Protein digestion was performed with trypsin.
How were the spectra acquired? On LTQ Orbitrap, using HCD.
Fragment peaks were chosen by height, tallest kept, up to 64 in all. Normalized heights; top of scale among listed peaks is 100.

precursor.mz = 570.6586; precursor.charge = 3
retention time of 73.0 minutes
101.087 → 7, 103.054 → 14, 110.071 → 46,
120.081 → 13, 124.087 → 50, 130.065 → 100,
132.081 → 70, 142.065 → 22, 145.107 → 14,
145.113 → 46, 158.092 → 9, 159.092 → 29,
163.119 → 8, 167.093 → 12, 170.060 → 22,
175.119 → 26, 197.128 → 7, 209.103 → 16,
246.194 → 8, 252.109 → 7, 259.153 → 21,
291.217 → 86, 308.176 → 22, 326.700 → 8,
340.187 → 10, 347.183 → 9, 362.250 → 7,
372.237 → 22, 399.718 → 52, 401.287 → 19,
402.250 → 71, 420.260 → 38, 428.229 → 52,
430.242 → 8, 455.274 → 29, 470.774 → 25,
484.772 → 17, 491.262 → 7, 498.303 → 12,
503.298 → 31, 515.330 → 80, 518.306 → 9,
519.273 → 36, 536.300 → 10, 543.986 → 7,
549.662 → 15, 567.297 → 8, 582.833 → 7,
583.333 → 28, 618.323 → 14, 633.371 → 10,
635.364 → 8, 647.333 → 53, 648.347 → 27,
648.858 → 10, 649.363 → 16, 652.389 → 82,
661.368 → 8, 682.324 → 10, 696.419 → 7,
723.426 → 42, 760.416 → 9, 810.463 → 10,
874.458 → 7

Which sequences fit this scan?
[iTRAQ4plex]-NLM[Oxidation]QLNLAHNILR
Match probability: 99%
Also possible: none found

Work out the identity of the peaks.
mz,ion
652.39,y5
515.33,y4
647.33,b4
110.07,immonium H
723.43,y6
519.27,b3
455.27,b3-CH4SO
583.33,b4-CH4SO
175.12,y1
372.24,b2
259.15,b1
401.29,y3
498.30,y4-NH3
810.46,b6-CH4SO
760.42,b5
158.09,y1-NH3
326.70,y5 2+
635.36,y5-NH3
874.46,b6
696.42,b5-CH4SO

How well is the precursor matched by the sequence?
+0.7 ppm, based on a calculated m/z of 570.6582.

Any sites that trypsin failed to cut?
No.